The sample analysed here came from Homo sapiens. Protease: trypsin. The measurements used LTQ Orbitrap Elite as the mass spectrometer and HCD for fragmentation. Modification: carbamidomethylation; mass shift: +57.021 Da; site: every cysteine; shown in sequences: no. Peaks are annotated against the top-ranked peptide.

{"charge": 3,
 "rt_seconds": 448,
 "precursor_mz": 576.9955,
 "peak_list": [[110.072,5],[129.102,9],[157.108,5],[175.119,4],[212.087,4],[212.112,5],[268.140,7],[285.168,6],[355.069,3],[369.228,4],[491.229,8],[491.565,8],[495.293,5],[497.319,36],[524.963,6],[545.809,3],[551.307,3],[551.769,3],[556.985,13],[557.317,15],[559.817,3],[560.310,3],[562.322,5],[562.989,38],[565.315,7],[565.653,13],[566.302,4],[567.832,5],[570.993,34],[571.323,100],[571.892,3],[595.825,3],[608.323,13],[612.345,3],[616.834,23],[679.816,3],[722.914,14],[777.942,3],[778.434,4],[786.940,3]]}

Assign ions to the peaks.
- y1-H2O, 157.108
- y1, 175.119
- b2-NH3, 268.140
- b2, 285.168
- y3, 369.228
- b8++, 495.293
- y4, 497.319
- y9++, 545.809
- prec-H2O+++, 570.993
- prec-NH3+++, 571.323
- b10-NH3++, 608.323
- y5, 612.345
- b10++, 616.834
- y12++, 722.914
- b13++, 777.942

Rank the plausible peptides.
QRPTRPPRQDKPPR [0.99]

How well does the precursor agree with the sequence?
Since the calculated m/z is 576.9958, the error works out to -0.5 ppm.

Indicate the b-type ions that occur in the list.
b2, b8, b10 and b13.